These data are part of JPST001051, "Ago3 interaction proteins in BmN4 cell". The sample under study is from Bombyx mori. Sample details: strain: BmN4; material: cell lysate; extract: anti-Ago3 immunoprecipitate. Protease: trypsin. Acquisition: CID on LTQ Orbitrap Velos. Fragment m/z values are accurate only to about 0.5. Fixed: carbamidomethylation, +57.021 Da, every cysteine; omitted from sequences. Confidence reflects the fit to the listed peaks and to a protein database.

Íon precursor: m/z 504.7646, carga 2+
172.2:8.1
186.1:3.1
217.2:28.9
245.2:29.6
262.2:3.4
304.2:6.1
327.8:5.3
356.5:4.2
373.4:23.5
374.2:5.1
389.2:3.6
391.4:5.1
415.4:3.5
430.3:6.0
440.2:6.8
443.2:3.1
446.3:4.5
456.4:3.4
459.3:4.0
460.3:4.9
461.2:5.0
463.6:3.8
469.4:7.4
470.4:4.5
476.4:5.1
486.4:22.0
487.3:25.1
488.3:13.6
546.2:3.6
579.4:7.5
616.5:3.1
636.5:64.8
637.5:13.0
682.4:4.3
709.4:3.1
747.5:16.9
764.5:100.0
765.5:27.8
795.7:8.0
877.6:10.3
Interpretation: MIQGPFTSK (99%)
Modifications: none; Formula: C45H73N11O13S; Precursor mass error: +3.6 ppm; Intensity explained: 65%; Bond coverage: 4 of 8; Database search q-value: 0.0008; Neutral mass: 1007.515 Da
Ion assignments:
  217.2 a2 or y2-NH3
  245.2 b2
  373.4 b3
  374.2 b3 isotope
  430.3 b4
  579.4 y5
  636.5 y6
  637.5 y6 isotope
  747.5 y7-NH3 or a7
  764.5 y7
  765.5 y7 isotope
  877.6 y8